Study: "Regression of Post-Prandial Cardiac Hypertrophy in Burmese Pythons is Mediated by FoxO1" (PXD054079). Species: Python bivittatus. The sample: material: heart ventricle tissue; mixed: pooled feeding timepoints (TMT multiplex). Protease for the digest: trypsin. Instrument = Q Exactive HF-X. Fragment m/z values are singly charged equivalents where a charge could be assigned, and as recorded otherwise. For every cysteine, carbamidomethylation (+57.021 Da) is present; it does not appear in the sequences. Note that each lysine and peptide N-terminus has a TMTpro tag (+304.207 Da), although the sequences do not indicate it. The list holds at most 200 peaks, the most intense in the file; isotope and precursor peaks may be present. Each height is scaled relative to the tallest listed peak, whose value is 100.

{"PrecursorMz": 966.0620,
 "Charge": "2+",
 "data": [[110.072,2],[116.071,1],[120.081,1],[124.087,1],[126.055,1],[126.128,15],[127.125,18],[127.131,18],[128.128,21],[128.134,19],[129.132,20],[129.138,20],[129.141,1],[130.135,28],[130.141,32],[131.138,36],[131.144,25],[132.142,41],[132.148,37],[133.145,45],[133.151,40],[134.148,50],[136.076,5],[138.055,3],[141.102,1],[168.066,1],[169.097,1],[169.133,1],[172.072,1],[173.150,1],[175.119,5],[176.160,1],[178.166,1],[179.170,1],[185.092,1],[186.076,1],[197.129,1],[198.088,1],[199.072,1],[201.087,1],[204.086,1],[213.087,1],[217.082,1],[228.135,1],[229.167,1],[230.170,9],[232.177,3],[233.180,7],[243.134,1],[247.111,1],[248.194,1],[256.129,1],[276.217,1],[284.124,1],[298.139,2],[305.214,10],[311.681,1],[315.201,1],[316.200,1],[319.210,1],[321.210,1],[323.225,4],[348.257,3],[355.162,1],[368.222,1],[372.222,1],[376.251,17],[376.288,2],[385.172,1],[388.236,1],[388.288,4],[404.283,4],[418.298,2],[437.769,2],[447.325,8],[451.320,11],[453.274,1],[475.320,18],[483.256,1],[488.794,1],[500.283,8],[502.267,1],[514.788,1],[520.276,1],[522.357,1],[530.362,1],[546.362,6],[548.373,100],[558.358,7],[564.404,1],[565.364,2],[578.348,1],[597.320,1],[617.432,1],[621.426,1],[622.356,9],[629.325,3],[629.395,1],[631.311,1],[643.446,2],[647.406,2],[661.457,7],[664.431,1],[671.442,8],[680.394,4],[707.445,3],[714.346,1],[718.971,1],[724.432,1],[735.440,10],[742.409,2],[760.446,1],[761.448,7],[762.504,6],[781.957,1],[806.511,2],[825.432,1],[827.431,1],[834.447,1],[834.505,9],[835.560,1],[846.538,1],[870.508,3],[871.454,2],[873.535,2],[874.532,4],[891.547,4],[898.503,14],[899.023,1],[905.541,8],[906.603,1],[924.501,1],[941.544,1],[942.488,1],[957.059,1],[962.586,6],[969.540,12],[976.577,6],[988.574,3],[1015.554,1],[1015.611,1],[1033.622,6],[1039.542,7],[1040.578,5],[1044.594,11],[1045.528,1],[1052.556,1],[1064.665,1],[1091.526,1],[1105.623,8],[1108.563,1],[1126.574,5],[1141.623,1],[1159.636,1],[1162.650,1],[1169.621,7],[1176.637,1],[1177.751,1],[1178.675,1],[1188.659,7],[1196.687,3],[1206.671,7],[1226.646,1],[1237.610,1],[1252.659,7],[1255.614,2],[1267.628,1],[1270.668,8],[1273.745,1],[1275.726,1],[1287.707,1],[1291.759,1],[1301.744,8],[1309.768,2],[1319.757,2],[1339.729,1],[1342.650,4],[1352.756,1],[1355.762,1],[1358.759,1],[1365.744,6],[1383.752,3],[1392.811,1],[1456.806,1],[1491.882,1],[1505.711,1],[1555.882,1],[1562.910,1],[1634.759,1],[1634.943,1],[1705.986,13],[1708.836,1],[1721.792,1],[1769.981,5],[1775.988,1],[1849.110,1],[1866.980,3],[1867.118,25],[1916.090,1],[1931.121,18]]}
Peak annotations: 548.373: y2; 134.148: tag reporter; 133.145: tag reporter; 132.142: tag reporter; 133.151: tag reporter; 132.148: tag reporter; 131.138: tag reporter; 130.141: tag reporter; 130.135: tag reporter; 131.144: tag reporter; 128.128: tag reporter; 129.132: tag reporter; 129.138: tag reporter; 128.134: tag reporter; 1931.121: parent; 127.125: tag reporter; 127.131: tag reporter; 475.320: b2; 376.251: b1; 126.128: tag reporter; 898.503: b5; 969.540: b6; 451.320: y1; 735.440: b4; 305.214: tag ion; 834.505: b5-CH4SO; 622.356: b3; 671.442: b4-CH4SO; 1105.623: b8-CH4SO; 447.325: a2; 905.541: b6-CH4SO; 1270.668: b9; 1206.671: b9-CH4SO; 1252.659: b9-H2O; 661.457: y3; 558.358: b3-CH4SO; 1169.621: b8; 976.577: b7-CH4SO; 1365.744: b10-H2O; 962.586: y6; 1033.622: y7; 762.504: y4; 1040.578: b7; 136.076: immonium Y; 891.547: y5; 348.257: a1; 1196.687: y8; 707.445: a4; 1383.752: b10; 870.508: a5; 1319.757: b10-CH4SO; 873.535: y5-H2O; 1309.768: y9; 643.446: y3-H2O; 957.059: parent-H2O^2; 530.362: y2-H2O; 1392.811: y10-CH4SO; 1141.623: a8; 1291.759: y9-H2O; 129.141: tag reporter; 1178.675: y8-H2O; 941.544: a6; 201.087: AE internal; 1555.882: y11; 1355.762: a10; 1491.882: y11-CH4SO; 1456.806: y10; 1015.611: y7-H2O; 247.111: VM[Oxidation] internal
Best match: AVM[Oxidation]LYAAETIPK
Match confidence: near certain
Chemical formula: C76[13C]14H149N15[15N]4O24S | Error: -0.0 ppm | Explained intensity: 76% | Cleavages seen: 11 of 11 | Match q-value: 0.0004 | From protein: Signal recognition particle 19 kDa protein (SRP19, A0A9F2WDS6) | Protein positions: 105-116 | Taxon: Python bivittatus